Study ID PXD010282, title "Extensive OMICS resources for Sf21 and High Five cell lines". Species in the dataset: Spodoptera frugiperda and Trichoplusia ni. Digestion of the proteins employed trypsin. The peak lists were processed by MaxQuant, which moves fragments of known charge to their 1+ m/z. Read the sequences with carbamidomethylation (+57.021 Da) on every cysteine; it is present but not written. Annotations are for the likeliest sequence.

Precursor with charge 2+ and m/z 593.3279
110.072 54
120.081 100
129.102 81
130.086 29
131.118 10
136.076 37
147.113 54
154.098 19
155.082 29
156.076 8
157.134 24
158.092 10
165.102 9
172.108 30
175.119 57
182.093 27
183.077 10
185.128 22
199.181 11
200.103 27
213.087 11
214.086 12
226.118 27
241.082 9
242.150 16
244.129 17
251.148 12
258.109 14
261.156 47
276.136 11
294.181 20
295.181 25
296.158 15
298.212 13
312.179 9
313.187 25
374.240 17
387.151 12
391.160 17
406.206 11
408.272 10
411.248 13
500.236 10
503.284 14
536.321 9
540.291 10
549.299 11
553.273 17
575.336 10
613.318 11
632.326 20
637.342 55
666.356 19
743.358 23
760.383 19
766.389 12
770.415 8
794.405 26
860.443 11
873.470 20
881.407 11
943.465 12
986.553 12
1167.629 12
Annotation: y1-H2O = 129.102, y1-NH3 = 130.086, y1 = 147.113, a2 = 172.108, b2-H2O = 182.093, b2-NH3 = 183.077, b2 = 200.103, y2-NH3 = 244.129, y2 = 261.156, b3-NH3 = 296.158, internal ALL = 298.212, b3 = 313.187, y3 = 374.240, internal QEE = 387.151, internal LQEE = 500.236, y4 = 503.284, b5-H2O = 536.321, y5 = 632.326, y6-NH3 = 743.358, y6 = 760.383, b7-H2O = 794.405, y7 = 873.470, y8 = 986.553
Peptide: QALLQEEINK - almost certain
Modifications: none
Theoretical neutral mass: 1184.6401 Da
Bond coverage: 8 of 9
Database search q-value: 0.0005
Observed mass: 1184.641 Da